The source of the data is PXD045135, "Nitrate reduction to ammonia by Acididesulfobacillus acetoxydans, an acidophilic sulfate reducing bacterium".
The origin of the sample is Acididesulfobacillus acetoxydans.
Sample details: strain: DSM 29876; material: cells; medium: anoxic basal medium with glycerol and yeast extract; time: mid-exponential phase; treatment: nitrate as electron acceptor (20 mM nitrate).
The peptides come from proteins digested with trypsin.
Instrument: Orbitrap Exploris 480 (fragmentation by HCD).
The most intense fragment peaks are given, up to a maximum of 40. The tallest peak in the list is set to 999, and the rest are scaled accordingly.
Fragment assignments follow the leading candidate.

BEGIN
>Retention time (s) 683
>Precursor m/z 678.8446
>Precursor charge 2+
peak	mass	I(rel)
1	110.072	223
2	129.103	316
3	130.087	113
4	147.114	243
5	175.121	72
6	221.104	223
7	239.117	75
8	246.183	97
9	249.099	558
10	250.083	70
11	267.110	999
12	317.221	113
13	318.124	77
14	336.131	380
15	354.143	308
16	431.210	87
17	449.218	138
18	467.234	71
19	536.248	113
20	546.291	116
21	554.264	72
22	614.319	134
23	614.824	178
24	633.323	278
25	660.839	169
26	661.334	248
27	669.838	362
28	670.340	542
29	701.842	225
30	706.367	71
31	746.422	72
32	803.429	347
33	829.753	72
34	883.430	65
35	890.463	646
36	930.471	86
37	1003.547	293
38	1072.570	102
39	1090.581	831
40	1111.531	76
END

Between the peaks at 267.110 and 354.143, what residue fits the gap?
With a residue mass of 87.032, serine (S) matches the gap of 87.033.

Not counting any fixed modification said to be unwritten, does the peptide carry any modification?
No, none to report.

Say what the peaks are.
147.114 y1+, 246.183 y2+, 317.221 y3+, 546.291 y6+, 633.323 y7+, 803.429 y9+, 890.463 y10+, 1003.547 y11+, 1090.581 y12+, 614.319 y13++, 267.110 b2+, 354.143 b3+, 554.264 b5+, 129.103 y1-H2O+, 130.087 y1-NH3+, 1072.570 y12-H2O+, 249.099 b2-H2O+, 336.131 b3-H2O+, 449.218 b4-H2O+, 536.248 b5-H2O+, 239.117 a2+, 669.838 prec-H2O++, 110.072 imm(H), 614.824 y13++ isotope, 670.340 prec-H2O++ isotope

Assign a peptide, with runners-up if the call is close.
EHSLSGLSGGDAVK (confident, 99%)